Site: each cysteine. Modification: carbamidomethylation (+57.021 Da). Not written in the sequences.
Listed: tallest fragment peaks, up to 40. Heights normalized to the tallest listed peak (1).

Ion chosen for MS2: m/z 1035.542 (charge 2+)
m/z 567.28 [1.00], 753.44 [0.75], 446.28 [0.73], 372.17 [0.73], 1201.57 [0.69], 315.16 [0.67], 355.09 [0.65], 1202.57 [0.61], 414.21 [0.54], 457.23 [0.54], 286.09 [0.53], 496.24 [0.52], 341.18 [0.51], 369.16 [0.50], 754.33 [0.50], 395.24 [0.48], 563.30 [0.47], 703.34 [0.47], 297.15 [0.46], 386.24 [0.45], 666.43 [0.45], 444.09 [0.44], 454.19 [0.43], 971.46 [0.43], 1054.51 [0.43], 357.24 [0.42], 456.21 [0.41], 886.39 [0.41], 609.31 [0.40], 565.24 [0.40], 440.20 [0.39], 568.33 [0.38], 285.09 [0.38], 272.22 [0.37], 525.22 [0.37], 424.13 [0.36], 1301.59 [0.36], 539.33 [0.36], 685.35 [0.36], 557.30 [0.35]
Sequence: LSNVAVDAVFDSVSVATTFK, 90%
PTMs: none | Theoretical neutral mass: 2069.0681 Da | Matched intensity: 38% | Protein: Iron-regulated ABC transporter membrane component SufB (Tery_4355, Q10WM7) | Neutral mass: 2069.069 Da | Stretches of unproven order: L1-N3, A5-V9, D11-V13, T18-K20
What each peak is: 567.28 (y(5)), 753.44 (y(7)), 1201.57 (y(11)), 315.16 (b(3)), 1202.57 (y(11) iso1), 414.21 (b(4)), 496.24 (y(4)), 395.24 (y(3)), 297.15 (b(3)-H2O), 386.24 (a(4)), 666.43 (y(6)), 1054.51 (y(10)), 568.33 (y(5) iso1)

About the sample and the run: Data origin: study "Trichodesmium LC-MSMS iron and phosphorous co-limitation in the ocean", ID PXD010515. The sample under study is from Trichodesmium erythraeum IMS101. Sample details: strain: IMS101. The protease here was trypsin. The instrument used was Orbitrap Fusion. Fragment tolerance: 0.5 m/z.